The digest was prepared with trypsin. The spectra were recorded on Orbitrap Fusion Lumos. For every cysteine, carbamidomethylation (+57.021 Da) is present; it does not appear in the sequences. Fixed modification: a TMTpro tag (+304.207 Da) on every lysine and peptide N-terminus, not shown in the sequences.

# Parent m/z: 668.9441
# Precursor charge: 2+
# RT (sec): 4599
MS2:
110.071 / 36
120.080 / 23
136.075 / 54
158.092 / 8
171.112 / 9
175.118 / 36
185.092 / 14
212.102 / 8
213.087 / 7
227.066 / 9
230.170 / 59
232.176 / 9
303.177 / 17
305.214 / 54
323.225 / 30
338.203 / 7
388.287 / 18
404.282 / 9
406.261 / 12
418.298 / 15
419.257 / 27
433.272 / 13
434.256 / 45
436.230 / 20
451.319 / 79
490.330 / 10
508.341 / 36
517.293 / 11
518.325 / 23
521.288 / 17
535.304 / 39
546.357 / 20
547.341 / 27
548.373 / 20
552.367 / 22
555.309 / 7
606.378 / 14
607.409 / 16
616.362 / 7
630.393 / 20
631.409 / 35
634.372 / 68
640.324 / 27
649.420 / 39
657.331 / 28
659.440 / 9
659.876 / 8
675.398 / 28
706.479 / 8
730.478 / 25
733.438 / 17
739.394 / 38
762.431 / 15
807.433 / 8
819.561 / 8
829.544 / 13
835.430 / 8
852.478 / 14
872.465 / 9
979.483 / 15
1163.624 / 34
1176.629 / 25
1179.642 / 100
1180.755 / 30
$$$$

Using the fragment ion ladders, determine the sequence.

Precursor: m/z 668.9441; charge: 2+; neutral mass: 1335.874 Da.

y ladder, starting at 19.018 for water plus a proton, read from the C-terminus:
y1 451.319: +432.301 = K(+304.21)
y2 508.341: +57.022 = G
y3 607.409: +99.068 = V
y4 706.479: +99.070 = V
y5 819.561: +113.082 = L/I
Final y -> MH+: 517.32 = a gap, perhaps G + R, or N + V, after taking off the terminal +304.21

We read the b series from the N-terminus, starting from a proton (1.007):
b1 419.257: +418.250 = N with the terminal +304.21
b2 518.325: +99.068 = V
b3 631.409: +113.084 = L/I
b4 730.478: +99.069 = V
b5 829.544: +99.066 = V
From the final b ion to the whole peptide (MH+ minus water): 489.33 = a gap, perhaps G + K(+304.21)

NVLVVGK matches; calculated mass 1335.874 Da. The masses do not tell L from I, so that choice is not read from the ladders.

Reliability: very high
Marked peaks:
305.214	intact tag
419.257	b1
451.319	y1
490.330	a2
508.341	y2
518.325	b2
607.409	y3
631.409	b3
706.479	y4
730.478	b4
819.561	y5
829.544	b5